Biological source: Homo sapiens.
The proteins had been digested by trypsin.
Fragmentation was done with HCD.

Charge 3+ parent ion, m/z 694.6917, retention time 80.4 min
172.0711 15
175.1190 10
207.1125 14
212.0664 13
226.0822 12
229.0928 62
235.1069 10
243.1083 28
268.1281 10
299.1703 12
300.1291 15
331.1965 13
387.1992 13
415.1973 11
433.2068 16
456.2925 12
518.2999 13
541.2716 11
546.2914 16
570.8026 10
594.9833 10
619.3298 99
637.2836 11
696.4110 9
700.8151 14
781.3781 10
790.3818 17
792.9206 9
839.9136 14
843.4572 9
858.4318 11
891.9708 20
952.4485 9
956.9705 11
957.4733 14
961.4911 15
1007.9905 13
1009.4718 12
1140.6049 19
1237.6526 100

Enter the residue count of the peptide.
Peptide length = 19 residues.

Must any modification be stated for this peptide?
Yes, the peptide bears carbamylation on the N-terminus.

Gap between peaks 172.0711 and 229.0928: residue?
Taking the difference yields 57.0217, in agreement with glycine (G), residue mass 57.0215.

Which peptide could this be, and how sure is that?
{"[Carbamyl]-QGAPTSFLPPEASQLKPDR": 0.99}

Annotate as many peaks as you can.
1237.6526: y11; 619.3298: y11++; 229.0928: b2; 891.9708: y16++; 1140.6049: y10; 433.2068: internal-PTSF; 546.2914: internal-PTSFL; 300.1291: b3; 172.0711: b1; 207.1125: internal-SF-CO; 387.1992: y3; 212.0664: b2-NH3; 594.9833: y16+++; 570.8026: y10++; 235.1069: internal-SF; 175.1190: y1; 792.9206: y14++